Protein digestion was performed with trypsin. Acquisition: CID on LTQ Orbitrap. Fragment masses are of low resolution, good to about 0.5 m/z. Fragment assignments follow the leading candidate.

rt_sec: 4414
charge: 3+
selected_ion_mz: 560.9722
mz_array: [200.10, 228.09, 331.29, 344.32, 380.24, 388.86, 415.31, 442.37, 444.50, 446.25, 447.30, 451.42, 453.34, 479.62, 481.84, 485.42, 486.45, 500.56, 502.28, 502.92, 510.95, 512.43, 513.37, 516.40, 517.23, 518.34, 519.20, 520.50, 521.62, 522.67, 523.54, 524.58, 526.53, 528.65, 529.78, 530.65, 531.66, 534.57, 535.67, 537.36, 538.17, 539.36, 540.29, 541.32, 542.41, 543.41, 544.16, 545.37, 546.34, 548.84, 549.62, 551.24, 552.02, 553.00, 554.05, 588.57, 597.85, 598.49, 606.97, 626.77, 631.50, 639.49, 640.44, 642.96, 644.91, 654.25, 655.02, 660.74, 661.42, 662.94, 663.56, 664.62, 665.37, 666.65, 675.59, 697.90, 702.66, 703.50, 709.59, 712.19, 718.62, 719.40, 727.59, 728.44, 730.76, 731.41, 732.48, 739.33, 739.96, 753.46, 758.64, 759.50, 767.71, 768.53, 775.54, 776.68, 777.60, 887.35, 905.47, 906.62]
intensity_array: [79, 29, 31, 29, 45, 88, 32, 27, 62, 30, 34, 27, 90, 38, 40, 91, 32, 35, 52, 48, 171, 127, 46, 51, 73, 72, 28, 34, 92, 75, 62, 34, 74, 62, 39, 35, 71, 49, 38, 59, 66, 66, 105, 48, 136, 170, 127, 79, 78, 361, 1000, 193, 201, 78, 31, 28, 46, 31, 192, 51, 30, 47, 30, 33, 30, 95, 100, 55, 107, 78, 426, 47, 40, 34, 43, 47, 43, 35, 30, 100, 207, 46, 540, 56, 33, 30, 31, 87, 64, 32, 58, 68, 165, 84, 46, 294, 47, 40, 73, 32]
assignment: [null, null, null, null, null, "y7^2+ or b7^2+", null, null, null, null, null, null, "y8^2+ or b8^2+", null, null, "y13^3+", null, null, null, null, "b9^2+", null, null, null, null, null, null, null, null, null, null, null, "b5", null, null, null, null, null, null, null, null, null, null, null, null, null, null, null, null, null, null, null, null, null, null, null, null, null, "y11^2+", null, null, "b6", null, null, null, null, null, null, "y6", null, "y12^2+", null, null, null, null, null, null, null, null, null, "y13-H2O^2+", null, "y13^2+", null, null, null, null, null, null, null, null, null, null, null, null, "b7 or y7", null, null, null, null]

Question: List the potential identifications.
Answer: NLKLGIHEDSQNKGK
Confidence: 99%

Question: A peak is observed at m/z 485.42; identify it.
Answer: You are looking at y13^3+ at m/z 485.42, which corresponds to the last 13 residues (KLGIHEDSQNKGK), charge 3+.

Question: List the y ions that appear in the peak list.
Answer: y6, y11, y12 and y13.